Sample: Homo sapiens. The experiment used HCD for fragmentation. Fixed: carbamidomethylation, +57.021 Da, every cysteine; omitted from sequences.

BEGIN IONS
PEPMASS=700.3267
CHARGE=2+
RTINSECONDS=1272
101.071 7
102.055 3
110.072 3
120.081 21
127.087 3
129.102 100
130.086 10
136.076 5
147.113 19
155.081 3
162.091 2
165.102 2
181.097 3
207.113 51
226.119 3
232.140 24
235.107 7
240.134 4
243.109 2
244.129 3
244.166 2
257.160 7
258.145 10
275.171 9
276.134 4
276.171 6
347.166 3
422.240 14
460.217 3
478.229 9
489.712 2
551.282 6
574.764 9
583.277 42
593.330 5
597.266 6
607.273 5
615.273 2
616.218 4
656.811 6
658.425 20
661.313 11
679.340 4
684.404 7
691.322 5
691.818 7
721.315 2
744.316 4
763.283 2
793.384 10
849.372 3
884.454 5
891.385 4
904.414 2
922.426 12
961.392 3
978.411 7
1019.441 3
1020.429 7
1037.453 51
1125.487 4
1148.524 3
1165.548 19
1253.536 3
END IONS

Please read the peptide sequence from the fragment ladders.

Precursor neutral mass is 1398.639 Da (m/z 700.3267, charge state 2+).

We read the y series from the C-terminus, starting from water plus a proton (19.018):
y1 147.113: +128.095 = K
y2 275.171: +128.058 = Q
y3 422.240: +147.069 = F
y4 551.282: +129.042 = E
y5 679.340: +128.058 = Q
y6 793.384: +114.044 = N
y7 922.426: +129.042 = E
y8 1037.453: +115.027 = D
y9 1165.548: +128.095 = K
What is left from the last y ion to MH+: 234.10 = perhaps A + Y, or F + S, or H + P (order unknown)

b series, reading in from the N-terminus, initial value a proton (1.007):
b2 235.107: +234.100 = perhaps A + Y, or F + S, or H + P (order unknown)
b4 478.229: +243.122 = perhaps D + K, or R + S (order unknown)
b5 607.273: +129.044 = E
b6 721.315: +114.042 = N
b7 849.372: +128.057 = Q
b8 978.411: +129.039 = E
b9 1125.487: +147.076 = F
b10 1253.536: +128.049 = Q
Final b -> MH+ less water: 128.10 = K

Combined: (234.100 Da)KDENQEFQK. These steps give only the mass of each gap.

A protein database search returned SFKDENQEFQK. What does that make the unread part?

Gap 234.100 -> SF (234.100)
Total: 1398.642 Da calculated, 1398.639 Da from the precursor.

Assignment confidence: secure
Annotated peaks: 101.071 is imm. Q, 102.055 is imm. E, 120.081 is imm. F, 129.102 is y1-H2O, 130.086 is y1-NH3, 147.113 is y1, 207.113 is a2, 235.107 is b2, 243.109 is internal NQ, 244.129 is internal KD, 257.160 is y2-H2O, 258.145 is y2-NH3, 275.171 is y2, 276.134 is internal FQ, 276.171 is internal FK, 422.240 is y3, 460.217 is b4-H2O, 478.229 is b4, 489.712 is b8^2, 551.282 is y4, 574.764 is y9-NH3^2, 583.277 is y9^2, 607.273 is b5, 656.811 is y10^2, 679.340 is y5, 691.322 is p-H2O^2, 691.818 is p-NH3^2, 721.315 is b6, 793.384 is y6, 849.372 is b7, 904.414 is y7-H2O, 922.426 is y7, 961.392 is b8-NH3, 978.411 is b8, 1019.441 is y8-H2O, 1020.429 is y8-NH3, 1037.453 is y8, 1125.487 is b9, 1148.524 is y9-NH3, 1165.548 is y9, 1253.536 is b10